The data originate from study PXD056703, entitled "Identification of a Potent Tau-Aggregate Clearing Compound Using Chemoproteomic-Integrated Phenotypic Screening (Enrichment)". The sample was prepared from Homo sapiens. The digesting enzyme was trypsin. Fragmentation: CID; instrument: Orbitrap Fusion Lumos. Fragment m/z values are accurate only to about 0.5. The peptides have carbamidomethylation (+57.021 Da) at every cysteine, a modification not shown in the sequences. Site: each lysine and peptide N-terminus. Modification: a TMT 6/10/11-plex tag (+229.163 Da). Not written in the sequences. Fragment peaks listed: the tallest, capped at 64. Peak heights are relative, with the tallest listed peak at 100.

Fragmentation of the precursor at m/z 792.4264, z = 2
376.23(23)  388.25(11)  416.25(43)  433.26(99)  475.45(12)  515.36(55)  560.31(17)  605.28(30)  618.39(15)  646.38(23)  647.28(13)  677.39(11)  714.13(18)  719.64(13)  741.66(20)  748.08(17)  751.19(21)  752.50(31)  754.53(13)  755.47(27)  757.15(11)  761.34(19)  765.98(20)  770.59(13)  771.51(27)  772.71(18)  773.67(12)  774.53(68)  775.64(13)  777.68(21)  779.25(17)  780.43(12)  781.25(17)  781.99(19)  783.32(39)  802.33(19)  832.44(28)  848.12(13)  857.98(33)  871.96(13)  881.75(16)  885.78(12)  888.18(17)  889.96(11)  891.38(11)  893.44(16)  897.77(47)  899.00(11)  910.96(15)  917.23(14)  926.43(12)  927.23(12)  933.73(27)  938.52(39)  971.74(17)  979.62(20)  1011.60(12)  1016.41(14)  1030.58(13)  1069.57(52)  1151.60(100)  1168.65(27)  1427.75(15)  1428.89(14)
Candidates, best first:
#1 WVMWFGDGK [near certain, 99%]
Molecular formula: C71[13C]8H112N14[15N]2O16S
Calculated mass: 1582.8372 Da
Explained intensity: 43%
Cleavages seen: 7 of 8
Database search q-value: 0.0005
Observed mass: 1582.838 Da
Order not shown by the fragments: G6-D7
Peaks accounted for:
mz,ion
1151.60,b7
433.26,y2
515.36,b2
1069.57,y7
416.25,b1
783.32,precursor-H2O++
938.52,y6
752.50,y5
605.28,y4
832.44,b4
1168.65,y8
376.23,y1
646.38,b3
979.62,b5
618.39,a3
388.25,a1